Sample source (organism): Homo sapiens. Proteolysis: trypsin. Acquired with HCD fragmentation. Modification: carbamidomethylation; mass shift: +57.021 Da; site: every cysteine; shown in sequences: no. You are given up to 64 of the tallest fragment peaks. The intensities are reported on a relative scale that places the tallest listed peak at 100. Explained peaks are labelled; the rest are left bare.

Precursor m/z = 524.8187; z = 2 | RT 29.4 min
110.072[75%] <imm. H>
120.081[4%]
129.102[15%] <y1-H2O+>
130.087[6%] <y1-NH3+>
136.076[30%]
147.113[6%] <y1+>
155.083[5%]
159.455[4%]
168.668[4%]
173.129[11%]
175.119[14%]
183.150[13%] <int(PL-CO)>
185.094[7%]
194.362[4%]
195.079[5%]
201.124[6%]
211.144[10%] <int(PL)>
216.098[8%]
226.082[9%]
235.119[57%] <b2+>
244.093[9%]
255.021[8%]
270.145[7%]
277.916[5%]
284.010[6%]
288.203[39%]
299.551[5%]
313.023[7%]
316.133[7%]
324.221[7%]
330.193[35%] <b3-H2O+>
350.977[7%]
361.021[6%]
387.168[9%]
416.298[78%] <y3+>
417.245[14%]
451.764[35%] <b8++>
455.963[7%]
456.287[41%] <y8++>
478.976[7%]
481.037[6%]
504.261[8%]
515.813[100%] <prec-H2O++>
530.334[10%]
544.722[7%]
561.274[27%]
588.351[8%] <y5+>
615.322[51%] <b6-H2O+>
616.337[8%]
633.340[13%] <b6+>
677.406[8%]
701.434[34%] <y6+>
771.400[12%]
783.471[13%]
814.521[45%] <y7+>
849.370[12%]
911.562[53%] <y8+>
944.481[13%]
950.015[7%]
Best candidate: HPLLGDLRK
Confidence: near certain, 99%
Not ruled out: none close
PTMs: none; Backbone bonds with an ion: 6 of 8; Protein: Melanoma-associated antigen D1 (MAGED1, Q9Y5V3); Taxon: Homo sapiens; Observed mass: 1047.623 Da